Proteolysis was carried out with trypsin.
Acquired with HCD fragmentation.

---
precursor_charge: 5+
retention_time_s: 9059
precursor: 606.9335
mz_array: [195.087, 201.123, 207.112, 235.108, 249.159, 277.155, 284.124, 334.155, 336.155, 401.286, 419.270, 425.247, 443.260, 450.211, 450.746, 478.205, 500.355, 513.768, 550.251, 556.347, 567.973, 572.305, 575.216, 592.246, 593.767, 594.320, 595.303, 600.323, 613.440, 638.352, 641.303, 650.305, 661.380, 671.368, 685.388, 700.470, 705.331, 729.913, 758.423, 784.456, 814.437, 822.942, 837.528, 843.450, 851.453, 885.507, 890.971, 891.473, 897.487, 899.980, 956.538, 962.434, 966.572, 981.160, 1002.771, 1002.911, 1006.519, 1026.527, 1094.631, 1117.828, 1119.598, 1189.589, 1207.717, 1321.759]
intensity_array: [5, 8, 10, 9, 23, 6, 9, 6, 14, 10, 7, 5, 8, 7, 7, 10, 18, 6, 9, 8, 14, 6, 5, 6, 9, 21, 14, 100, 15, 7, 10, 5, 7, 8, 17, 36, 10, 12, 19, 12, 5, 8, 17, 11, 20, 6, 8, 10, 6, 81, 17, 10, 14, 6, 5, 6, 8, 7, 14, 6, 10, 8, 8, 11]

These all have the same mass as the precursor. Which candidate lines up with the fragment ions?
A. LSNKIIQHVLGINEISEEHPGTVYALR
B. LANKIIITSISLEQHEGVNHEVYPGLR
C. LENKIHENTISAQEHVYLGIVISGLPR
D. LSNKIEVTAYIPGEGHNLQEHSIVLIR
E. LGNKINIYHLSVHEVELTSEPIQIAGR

D

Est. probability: 0.99
Annotated peaks:
int GH 195.087
b2 201.123
int AY-CO 207.112
int AY 235.108
int YI-CO 249.159
int YI 277.155
int PGE 284.124
int TAY 336.155
y3 401.286
y7^2 419.270
b4-H2O 425.247
b4 443.260
int PGEGH 478.205
y4 500.355
b5 556.347
y15^3 567.973
int PGEGHN 592.246
y16^3 600.323
y5 613.440
y11^2 661.380
b6 685.388
y6 700.470
y12^2 729.913
y13^2 758.423
b7 784.456
y14-NH3^2 814.437
y14^2 822.942
y7 837.528
y15^2 851.453
b8 885.507
y16-H2O^2 890.971
y16-NH3^2 891.473
y16^2 899.980
b9 956.538
y8 966.572
y9 1094.631
b10 1119.598
y10 1207.717
y11 1321.759